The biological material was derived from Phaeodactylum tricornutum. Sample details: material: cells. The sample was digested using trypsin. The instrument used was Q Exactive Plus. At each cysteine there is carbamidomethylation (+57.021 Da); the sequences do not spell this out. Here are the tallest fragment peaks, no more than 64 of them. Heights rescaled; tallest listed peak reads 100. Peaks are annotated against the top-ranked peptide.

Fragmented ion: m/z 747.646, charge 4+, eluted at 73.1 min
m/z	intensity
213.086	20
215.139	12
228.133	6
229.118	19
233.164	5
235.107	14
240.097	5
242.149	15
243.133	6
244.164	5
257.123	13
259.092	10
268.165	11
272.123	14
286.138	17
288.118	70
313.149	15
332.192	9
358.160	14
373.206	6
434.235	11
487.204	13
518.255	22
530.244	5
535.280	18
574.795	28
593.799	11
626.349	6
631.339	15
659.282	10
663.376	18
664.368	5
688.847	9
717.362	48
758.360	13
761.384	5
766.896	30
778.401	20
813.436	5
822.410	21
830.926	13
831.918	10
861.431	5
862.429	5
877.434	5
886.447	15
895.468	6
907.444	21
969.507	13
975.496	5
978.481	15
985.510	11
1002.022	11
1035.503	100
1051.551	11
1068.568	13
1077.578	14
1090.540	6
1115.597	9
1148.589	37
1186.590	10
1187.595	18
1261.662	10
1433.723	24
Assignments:
m/z 215.139: internal TL
m/z 228.133: internal QV
m/z 229.118: internal DL
m/z 242.149: internal LQ
m/z 243.133: internal LE
m/z 257.123: internal QQ
m/z 259.092: internal EE
m/z 272.123: internal VGD
m/z 286.138: internal GDI
m/z 288.118: b3
m/z 332.192: y6^2
m/z 358.160: internal DLE
m/z 434.235: y4
m/z 487.204: internal DLEE
m/z 518.255: y10^2
m/z 530.244: b5
m/z 535.280: y5
m/z 574.795: y11^2
m/z 631.339: y12^2
m/z 659.282: b6
m/z 663.376: y6
m/z 688.847: y13^2
m/z 717.362: y14^2
m/z 758.360: b7
m/z 761.384: y7-NH3
m/z 766.896: y15^2
m/z 778.401: y7
m/z 822.410: y16-NH3^2
m/z 830.926: y16^2
m/z 886.447: b8
m/z 907.444: y8
m/z 978.481: y9
m/z 985.510: b9
m/z 1002.022: y19^2
m/z 1035.503: y10
m/z 1051.551: y20^2
m/z 1115.597: y21^2
m/z 1148.589: y11
m/z 1261.662: y12
m/z 1433.723: y14
Hits:
* TADLEEVKVTLQQVGDILGAEDKTASTR | firm
Modified residues: none
Calculated mass: 2986.5459 Da
Matched intensity: 78%
Cleavages seen: 19 of 27
From protein: Sec1-like protein (PTTT1_LOCUS5415, A0A8J9SEQ2)
Neutral mass: 2986.555 Da
Residues whose order the peaks leave open: T1-D3, L4-E5, T10-Q12, A25-R28